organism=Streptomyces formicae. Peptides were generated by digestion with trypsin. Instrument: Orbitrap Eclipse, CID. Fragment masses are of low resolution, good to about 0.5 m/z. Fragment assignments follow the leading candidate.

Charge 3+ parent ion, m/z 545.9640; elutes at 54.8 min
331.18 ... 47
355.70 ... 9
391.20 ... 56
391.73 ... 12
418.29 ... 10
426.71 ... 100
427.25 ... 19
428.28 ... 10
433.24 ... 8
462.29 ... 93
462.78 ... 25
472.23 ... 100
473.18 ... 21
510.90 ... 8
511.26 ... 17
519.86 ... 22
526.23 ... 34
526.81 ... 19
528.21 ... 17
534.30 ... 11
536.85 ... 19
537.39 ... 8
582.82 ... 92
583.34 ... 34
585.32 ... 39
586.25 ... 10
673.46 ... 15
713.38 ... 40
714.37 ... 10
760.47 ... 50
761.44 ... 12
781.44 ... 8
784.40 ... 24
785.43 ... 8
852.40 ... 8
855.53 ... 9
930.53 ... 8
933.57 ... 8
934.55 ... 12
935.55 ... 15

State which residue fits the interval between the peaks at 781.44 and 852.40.
The peaks are 70.96 apart, matching alanine (A) with residue mass 71.04.

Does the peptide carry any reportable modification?
Yep: a TMTpro tag on the N-terminus.

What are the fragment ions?
| m/z | ion |
|---|---|
| 472.23 | y4 |
| 585.32 | y5 |
| 713.38 | y6 |
| 784.40 | y7 |
| 855.53 | y8 |
| 433.24 | b2 |
| 781.44 | b5 |
| 852.40 | b6 |
| 426.71 | b6++ |
| 462.29 | b7++ |
| 526.23 | b8++ |
| 582.82 | b9++ |
| 473.18 | y4 13C |
| 586.25 | y5 13C |
| 714.37 | y6 13C |
| 785.43 | y7 13C |

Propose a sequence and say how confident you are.
[TMTpro]-GAYNAAAQLPAER
Match confidence: 99%

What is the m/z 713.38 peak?
It is y6 at m/z 713.38: the last 6 residues (QLPAER), charge 1+.

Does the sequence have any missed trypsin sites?
The peptide contains none.